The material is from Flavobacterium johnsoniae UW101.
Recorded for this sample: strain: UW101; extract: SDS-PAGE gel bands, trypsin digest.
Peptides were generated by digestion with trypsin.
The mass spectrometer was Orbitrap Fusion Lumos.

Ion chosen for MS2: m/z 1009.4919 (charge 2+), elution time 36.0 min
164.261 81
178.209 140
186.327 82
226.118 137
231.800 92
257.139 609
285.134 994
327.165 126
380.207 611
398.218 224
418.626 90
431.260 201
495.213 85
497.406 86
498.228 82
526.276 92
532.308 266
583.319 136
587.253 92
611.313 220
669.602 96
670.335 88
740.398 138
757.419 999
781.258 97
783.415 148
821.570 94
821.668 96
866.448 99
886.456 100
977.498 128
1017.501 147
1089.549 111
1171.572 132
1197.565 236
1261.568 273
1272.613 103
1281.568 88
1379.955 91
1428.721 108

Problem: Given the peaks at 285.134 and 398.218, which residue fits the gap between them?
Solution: Gap: 113.084 | Match: leucine or isoleucine (L/I) | Residue mass: 113.084

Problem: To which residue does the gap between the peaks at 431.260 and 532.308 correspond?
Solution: The gap comes to 101.048. The residue that fits is threonine (T), residue mass 101.048.

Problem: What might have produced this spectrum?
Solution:
1. HFLQSGLM[Oxidation]AMEPQTGNIK - 95%

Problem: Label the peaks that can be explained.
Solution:
* 226.12 = PQ internal
* 257.14 = a2
* 285.13 = b2
* 327.17 = PQT internal
* 380.21 = b3-H2O
* 398.22 = b3
* 431.26 = y4
* 498.23 = PQTGN internal
* 526.28 = b4
* 532.31 = y5
* 611.31 = PQTGNI internal
* 670.34 = b6
* 740.40 = y7-NH3
* 757.42 = y7
* 783.42 = b7
* 866.45 = b8-CH4SO
* 886.46 = y8
* 977.50 = precursor-CH4SO++
* 1017.50 = y9
* 1171.57 = y11-CH4SO
* 1197.57 = b11-CH4SO
* 1261.57 = b11
* 1428.72 = y14-CH4SO

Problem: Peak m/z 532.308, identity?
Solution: Ion y5 is the peak at m/z 532.308: the last 5 residues (TGNIK), charge 1+.